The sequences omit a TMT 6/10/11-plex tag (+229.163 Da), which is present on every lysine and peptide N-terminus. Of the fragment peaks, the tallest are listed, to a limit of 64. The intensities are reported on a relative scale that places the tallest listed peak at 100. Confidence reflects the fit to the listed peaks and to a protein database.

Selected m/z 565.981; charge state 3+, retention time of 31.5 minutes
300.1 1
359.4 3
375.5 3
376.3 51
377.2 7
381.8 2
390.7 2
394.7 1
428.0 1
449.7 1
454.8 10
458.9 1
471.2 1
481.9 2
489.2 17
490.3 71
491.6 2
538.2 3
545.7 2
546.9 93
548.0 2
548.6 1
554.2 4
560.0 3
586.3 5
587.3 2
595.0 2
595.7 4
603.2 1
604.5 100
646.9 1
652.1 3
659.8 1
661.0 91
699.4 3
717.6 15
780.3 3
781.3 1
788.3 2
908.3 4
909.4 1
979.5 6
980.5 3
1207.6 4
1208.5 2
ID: YDGSQQALDLK (secure)
Formula: C69[13C]8H124N16[15N]2O24
Monoisotopic mass: 1694.9245 Da
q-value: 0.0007
Species: Homo sapiens
Measured neutral mass: 1694.921 Da
Assignments: 376.3 (y1); 489.2 (y2); 717.6 (y4); 595.0 (y9^2+); 780.3 (b5); 908.3 (b6); 454.8 (b6^2+); 979.5 (b7); 490.3 (b7^2+); 546.9 (b8^2+); 1207.6 (b9); 661.0 (b10^2+); 699.4 (y4-H2O); 604.5 (y3 or b9^2+); 560.0 (precursor-H2O^3+); 377.2 (y1 isotope); 781.3 (b5 isotope); 909.4 (b6 isotope); 980.5 (b7 isotope); 1208.5 (b9 isotope)

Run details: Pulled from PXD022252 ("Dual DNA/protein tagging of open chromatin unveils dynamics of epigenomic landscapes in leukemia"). The analysed material came from Homo sapiens. Conditions of this sample: material: nuclear lysate; extract: streptavidin enrichment of biotin-tagged chromatin proteins. Digestion protease: trypsin. Setup: LTQ Orbitrap, CID. Expect fragment mass errors of up to 0.5 m/z.